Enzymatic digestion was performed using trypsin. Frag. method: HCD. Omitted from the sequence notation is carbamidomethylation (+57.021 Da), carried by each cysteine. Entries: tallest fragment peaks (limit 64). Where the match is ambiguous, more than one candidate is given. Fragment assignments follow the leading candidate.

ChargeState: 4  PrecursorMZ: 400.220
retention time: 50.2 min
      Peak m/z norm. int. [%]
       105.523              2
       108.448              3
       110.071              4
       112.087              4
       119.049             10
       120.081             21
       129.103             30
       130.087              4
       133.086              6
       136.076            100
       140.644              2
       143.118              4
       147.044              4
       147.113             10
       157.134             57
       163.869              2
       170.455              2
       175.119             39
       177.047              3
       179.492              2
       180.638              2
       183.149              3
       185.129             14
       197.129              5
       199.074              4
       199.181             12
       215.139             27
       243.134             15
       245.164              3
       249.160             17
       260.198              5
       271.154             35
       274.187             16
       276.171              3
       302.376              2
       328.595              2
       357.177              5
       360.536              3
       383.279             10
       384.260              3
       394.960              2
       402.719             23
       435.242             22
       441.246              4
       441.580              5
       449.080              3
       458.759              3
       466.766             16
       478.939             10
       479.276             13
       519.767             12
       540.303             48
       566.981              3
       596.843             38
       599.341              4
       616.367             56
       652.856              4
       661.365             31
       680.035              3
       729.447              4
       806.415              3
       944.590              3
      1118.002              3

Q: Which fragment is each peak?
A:
175.119  y1+ +R
274.187  y2+ +V
402.719  y7++
466.766  y8++ +K
540.303  y9++ +F
360.536  y9+++
596.843  y10++ +I
661.365  y11++ +E
478.939  y12+++ +I
441.246  b7++
652.856  y11-NH3++
249.160  a2+
215.139  int(IE-CO)
243.134  int(IE)
276.171  int(FK)
112.087  immonium R-NH3
120.081  immonium F
136.076  immonium Y
479.276  y12+++ iso1

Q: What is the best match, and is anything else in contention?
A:
- YIEIFKSSRAEVR (90%)

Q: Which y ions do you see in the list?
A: y1, y2, y7, y8, y9, y10, y11 and y12.

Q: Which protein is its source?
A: Heterogeneous nuclear ribonucleoprotein H (HNRNPH1, P31943), residues 180 to 192 (not unique: other genes encoding it, 1).

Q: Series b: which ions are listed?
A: b7.

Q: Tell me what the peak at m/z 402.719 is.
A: m/z 402.719 is assigned as y7++, that is, the last 7 residues (SSRAEVR), charge 2+.